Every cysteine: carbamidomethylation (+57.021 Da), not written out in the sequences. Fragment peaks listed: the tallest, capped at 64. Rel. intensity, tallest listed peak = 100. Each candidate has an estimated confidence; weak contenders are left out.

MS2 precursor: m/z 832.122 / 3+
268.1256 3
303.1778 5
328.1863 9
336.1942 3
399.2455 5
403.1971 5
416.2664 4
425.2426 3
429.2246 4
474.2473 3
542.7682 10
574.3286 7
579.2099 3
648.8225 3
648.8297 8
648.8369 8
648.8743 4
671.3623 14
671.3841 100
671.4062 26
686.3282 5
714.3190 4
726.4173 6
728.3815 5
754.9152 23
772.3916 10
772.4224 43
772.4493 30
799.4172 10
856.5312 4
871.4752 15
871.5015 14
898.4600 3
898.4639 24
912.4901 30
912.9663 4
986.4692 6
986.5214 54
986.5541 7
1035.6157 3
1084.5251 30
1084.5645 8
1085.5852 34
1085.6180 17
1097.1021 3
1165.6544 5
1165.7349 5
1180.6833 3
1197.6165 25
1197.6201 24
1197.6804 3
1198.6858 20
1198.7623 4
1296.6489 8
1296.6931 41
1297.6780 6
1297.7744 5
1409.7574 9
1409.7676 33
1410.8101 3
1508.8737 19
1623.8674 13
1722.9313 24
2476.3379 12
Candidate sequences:
1. LAAM[+15.9949]APDLVGELVLVDVTPSALQR - 99%
Elemental formula: C110H188N28O35S
Share of listed intensity explained: 58%
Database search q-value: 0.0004
Neutral mass: 2493.344 Da
What each peak is: 671.3841 -> y6 | 986.5214 -> y9 | 772.4224 -> y7 | 1296.6931 -> b13 | 1085.5852 -> y10 | 1409.7676 -> b14 | 1084.5251 -> b11 | 1722.9313 -> b17 | 1197.6201 -> b12 | 898.4639 -> b9 | 1198.6858 -> y11 | 871.5015 -> y8 | 1623.8674 -> b16 | 799.4172 -> b8 | 328.1863 -> int(DLV) | 574.3286 -> y5 | 403.1971 -> b4 | 686.3282 -> b7 | 303.1778 -> y2 | 416.2664 -> y3 | 474.2473 -> b5 | 425.2426 -> int(PDLV) | 336.1942 -> y6²⁺ | 1180.6833 -> y11-H2O | 1410.8101 -> y13

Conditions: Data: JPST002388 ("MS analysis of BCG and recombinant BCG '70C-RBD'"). The sample: organism: Mycobacterium bovis BCG; medium: Sauton medium; extract: SDS-PAGE gel band, in-gel trypsin digest. The digesting enzyme was trypsin. Measured on TripleTOF 5600.